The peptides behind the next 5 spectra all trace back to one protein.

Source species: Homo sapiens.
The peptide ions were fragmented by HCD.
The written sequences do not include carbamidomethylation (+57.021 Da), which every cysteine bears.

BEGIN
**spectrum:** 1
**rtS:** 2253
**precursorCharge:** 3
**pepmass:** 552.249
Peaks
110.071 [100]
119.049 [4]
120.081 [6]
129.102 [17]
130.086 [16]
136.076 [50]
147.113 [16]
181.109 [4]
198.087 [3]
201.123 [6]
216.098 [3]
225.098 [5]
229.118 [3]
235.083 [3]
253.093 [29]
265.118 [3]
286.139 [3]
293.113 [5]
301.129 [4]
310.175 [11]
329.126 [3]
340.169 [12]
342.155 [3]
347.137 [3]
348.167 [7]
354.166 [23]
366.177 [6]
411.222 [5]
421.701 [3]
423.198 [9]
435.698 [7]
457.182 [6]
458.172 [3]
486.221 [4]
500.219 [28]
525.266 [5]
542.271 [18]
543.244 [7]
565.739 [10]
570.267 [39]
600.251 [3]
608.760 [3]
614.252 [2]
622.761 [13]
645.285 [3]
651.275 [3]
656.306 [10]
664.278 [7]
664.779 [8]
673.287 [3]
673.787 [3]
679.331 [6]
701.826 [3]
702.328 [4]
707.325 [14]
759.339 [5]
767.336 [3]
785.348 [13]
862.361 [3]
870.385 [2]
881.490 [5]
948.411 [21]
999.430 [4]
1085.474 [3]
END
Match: HDIGFHYEMNTYK (confident)
Ion assignments: 110.071 imm(H) | 120.081 imm(F) | 129.102 y1-H2O | 130.086 y1-NH3 | 136.076 imm(Y) | 147.113 y1 | 198.087 internal NT-H2O | 201.123 internal DI-CO | 216.098 internal NT | 225.098 a2 | 229.118 internal DI | 235.083 b2-H2O | 253.093 b2 | 265.118 internal TY | 286.139 internal DIG | 293.113 internal YE | 301.129 internal HY | 310.175 y2 | 329.126 internal MNT-H2O | 342.155 internal GFH | 347.137 internal MNT | 348.167 b3-H2O | 354.166 b6++ | 366.177 b3 | 411.222 y3 | 423.198 b4 | 435.698 b7++ | 500.219 b8++ | 525.266 y4 | 542.271 a5 | 543.244 y8++ | 565.739 b9++ | 570.267 b5 | 614.252 b10-NH3++ | 622.761 b10++ | 645.285 y10++ | 656.306 y5 | 664.278 b11-H2O++ | 664.779 b11-H2O++ isotope | 673.287 b11++ | 673.787 b11++ isotope | 679.331 a6 | 701.826 y11++ | 702.328 y11++ isotope | 707.325 b6 | 759.339 y12++ | 767.336 y6-H2O | 785.348 y6 | 870.385 b7 | 948.411 y7 | 999.430 b8 | 1085.474 y8

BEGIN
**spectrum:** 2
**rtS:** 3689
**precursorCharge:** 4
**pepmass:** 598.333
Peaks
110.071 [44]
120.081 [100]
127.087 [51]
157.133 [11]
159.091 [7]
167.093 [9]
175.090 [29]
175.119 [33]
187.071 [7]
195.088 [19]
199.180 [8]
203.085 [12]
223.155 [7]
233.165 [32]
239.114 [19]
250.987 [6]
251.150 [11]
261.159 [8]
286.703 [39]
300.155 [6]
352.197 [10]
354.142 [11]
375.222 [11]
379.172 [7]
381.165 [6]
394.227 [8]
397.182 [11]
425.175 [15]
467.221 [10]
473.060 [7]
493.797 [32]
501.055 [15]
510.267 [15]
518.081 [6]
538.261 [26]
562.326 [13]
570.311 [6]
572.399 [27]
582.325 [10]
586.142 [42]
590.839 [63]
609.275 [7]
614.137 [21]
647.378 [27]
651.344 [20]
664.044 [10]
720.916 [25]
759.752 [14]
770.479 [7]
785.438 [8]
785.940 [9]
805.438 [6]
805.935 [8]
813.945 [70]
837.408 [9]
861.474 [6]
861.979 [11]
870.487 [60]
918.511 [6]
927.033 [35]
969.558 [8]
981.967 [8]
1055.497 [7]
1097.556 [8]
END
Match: LADTHLLGEFLGHWLDKLRR (confident)
Ion assignments: 110.071 imm(H) | 120.081 imm(F) | 157.133 a2 | 159.091 imm(W) | 167.093 internal GH-CO | 175.119 y1 | 187.071 internal AD | 195.088 internal GH | 223.155 internal HL-CO | 233.165 internal FL-CO | 239.114 internal TH | 251.150 internal HL | 261.159 internal FL | 286.703 y4++ | 300.155 b3 | 352.197 internal THL | 354.142 internal DTH | 375.222 y8+++ | 381.165 internal GHW | 394.227 y9+++ | 425.175 internal ADTH | 467.221 internal DTHL | 493.797 y7++ | 510.267 a5 | 538.261 b5 | 562.326 y8++ | 572.399 y4 | 582.325 y9-NH3++ | 590.839 y9++ | 647.378 y10++ | 651.344 b6 | 664.044 y16+++ | 720.916 y11++ | 759.752 y19+++ | 785.438 y12++ | 785.940 y12++ isotope | 805.438 y13-NH3++ | 805.935 y13-NH3++ isotope | 813.945 y13++ | 861.979 y14-NH3++ | 870.487 y14++ | 918.511 y15-NH3++ | 927.033 y15++ | 969.558 y7-NH3 | 1097.556 b10

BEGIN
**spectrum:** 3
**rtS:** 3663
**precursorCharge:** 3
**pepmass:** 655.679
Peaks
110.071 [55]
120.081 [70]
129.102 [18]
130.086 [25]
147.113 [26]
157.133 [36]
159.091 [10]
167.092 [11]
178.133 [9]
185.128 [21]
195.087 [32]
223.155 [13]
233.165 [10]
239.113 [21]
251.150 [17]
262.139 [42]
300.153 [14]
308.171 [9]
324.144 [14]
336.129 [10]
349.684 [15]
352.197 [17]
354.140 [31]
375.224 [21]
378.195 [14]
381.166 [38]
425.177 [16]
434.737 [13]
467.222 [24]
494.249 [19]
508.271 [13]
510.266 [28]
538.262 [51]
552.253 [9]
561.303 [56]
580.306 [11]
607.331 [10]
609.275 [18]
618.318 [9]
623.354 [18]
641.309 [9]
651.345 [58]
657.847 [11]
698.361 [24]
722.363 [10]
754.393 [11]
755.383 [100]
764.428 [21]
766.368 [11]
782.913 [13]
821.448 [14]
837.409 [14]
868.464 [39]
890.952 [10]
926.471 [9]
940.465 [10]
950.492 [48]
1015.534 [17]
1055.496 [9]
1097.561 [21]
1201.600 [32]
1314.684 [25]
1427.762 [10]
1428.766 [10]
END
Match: LADTHLLGEFLGHWLDK (confident)
Ion assignments: 110.071 imm(H) | 120.081 imm(F) | 129.102 y1-H2O | 130.086 y1-NH3 | 147.113 y1 | 157.133 a2 | 159.091 imm(W) | 167.092 internal GH-CO | 185.128 b2 | 195.087 internal GH | 223.155 internal HL-CO | 239.113 internal TH | 251.150 internal HL | 262.139 y2 | 300.153 b3 | 308.171 internal LGH | 324.144 internal HW | 336.129 internal DTH-H2O | 349.684 y5++ | 352.197 internal THL | 354.140 internal DTH | 375.224 y3 | 378.195 y6++ | 381.166 internal GHW | 425.177 internal ADTH | 434.737 y7++ | 467.222 internal DTHL | 494.249 internal LGHW | 508.271 y8++ | 510.266 a5 | 538.262 b5 | 552.253 internal HWLD | 561.303 y4 | 623.354 a6 | 651.345 b6 | 657.847 y11++ | 698.361 y5 | 755.383 y6 | 764.428 b7 | 782.913 y13++ | 821.448 b8 | 868.464 y7 | 890.952 y15++ | 926.471 y16++ | 950.492 b9 | 1015.534 y8 | 1097.561 b10 | 1201.600 y10 | 1314.684 y11 | 1427.762 y12 | 1428.766 y12 isotope

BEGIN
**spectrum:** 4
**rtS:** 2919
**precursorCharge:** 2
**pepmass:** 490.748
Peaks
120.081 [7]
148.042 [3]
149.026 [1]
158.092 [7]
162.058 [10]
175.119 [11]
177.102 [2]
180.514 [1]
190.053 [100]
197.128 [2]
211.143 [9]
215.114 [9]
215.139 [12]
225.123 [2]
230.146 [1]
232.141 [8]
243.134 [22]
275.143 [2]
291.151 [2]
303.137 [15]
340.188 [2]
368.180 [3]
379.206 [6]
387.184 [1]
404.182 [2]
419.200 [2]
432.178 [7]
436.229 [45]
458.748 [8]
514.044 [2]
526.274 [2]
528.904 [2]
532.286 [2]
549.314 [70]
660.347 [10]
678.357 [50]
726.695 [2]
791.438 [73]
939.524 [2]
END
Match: (ac)-M(ox)IELGFGR (confident)
Ion assignments: 120.081 imm(F) | 158.092 y1-NH3 | 162.058 a1 | 175.119 y1 | 190.053 b1 | 215.114 y2-NH3 | 215.139 internal IE-CO | 225.123 internal IE-H2O | 232.141 y2 | 243.134 internal IE | 275.143 a2 | 303.137 b2 | 368.180 b3-CH4SO | 379.206 y3 | 404.182 a3 | 419.200 y4-NH3 | 432.178 b3 | 436.229 y4 | 458.748 parent-CH4SO++ | 532.286 y5-NH3 | 549.314 y5 | 660.347 y6-H2O | 678.357 y6 | 791.438 y7

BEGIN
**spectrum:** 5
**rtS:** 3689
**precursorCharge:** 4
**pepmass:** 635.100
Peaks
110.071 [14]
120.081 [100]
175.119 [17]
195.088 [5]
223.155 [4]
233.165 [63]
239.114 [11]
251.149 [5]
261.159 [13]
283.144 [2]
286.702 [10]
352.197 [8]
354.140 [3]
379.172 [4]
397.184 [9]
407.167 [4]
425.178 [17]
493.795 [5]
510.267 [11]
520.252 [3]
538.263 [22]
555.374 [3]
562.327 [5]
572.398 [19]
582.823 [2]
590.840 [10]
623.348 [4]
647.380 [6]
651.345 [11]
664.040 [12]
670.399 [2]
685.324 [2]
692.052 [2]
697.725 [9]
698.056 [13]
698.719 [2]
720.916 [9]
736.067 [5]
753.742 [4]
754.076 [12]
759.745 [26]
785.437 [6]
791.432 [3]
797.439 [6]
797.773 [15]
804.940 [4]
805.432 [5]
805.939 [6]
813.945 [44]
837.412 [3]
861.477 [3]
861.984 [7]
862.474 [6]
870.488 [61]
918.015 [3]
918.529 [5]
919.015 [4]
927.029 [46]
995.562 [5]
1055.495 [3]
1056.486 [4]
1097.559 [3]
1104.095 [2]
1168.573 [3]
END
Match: FLADTHLLGEFLGHWLDKLRR (confident)
Ion assignments: 110.071 imm(H) | 120.081 imm(F) | 175.119 y1 | 195.088 internal GH | 223.155 internal HL-CO | 233.165 a2 | 239.114 internal TH | 251.149 internal HL | 261.159 b2 | 286.702 y4++ | 352.197 internal THL | 354.140 internal DTH | 425.178 internal ADTH | 493.795 y7++ | 555.374 y4-NH3 | 562.327 y8++ | 572.398 y4 | 590.840 y9++ | 647.380 y10++ | 664.040 y16+++ | 670.399 y5-NH3 | 685.324 b6 | 697.725 y17+++ | 698.056 y17+++ isotope | 720.916 y11++ | 736.067 y18+++ | 759.745 y19+++ | 785.437 y12++ | 797.439 y20+++ | 797.773 y20+++ isotope | 804.940 y13-H2O++ | 805.432 y13-NH3++ | 805.939 y13-NH3++ isotope | 813.945 y13++ | 861.477 y14-H2O++ | 870.488 y14++ | 927.029 y15++ | 995.562 y16++ | 1097.559 b10 | 1104.095 b19++

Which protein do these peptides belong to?
Metallophosphoesterase 1 (MPPE1, Q53F39).

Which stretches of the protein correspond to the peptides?
MIELGFGR (3-10), FLADTHLLGEFLGHWLDKLRR (74-94), LADTHLLGEFLGHWLDK (75-91), LADTHLLGEFLGHWLDKLRR (75-94), HDIGFHYEMNTYK (158-170).

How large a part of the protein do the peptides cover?
42 of the 396 residues, or 11%.